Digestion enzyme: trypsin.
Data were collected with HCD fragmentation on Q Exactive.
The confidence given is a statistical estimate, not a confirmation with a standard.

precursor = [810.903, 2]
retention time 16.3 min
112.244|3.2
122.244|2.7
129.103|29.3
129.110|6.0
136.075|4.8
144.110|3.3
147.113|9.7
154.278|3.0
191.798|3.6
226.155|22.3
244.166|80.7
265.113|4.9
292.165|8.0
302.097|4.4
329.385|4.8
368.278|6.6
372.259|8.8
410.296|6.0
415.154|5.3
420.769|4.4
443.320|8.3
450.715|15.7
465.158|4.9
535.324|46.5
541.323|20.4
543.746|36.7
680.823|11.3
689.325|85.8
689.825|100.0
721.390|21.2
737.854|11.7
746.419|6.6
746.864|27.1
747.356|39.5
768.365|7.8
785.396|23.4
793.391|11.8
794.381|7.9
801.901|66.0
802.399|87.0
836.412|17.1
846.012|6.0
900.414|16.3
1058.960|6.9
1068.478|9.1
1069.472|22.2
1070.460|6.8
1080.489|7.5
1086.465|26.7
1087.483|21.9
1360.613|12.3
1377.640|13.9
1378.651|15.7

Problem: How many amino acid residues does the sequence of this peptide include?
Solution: 13 residues long.

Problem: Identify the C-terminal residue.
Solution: Lysine, K.

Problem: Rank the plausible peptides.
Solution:
#1 RLRDEDDADYKPK: high

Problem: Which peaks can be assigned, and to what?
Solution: y1 147.113; y2 244.166; y3 372.259; y4 535.324; y6 721.390; y7 836.412; y9 1080.489; b4 541.323; b6 785.396; b7 900.414; b7++ 450.715; b9++ 543.746; b11 1377.640; b11++ 689.325; b12++ 737.854; y1-H2O 129.103; y2-H2O 226.155; b6-NH3 768.365; b9-H2O 1068.478; b9-NH3 1069.472; b11-NH3 1360.613; precursor-H2O++ 801.901; precursor-NH3++ 802.399; internal YK 292.165; internal DDA 302.097; imm Y 136.075; b11++ M+1 689.825; b11 M+1 1378.651

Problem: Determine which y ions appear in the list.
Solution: y1, y2, y3, y4, y6, y7 and y9.

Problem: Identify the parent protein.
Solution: DNA topoisomerase 1 (Top1, Q04750), residues 140 to 152.

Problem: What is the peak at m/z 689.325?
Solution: m/z: 689.325 | Ion: b11++ | Description: the first 11 residues (RLRDEDDADYK), charge 2+

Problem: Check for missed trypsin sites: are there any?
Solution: missed=2; after R1 and R3.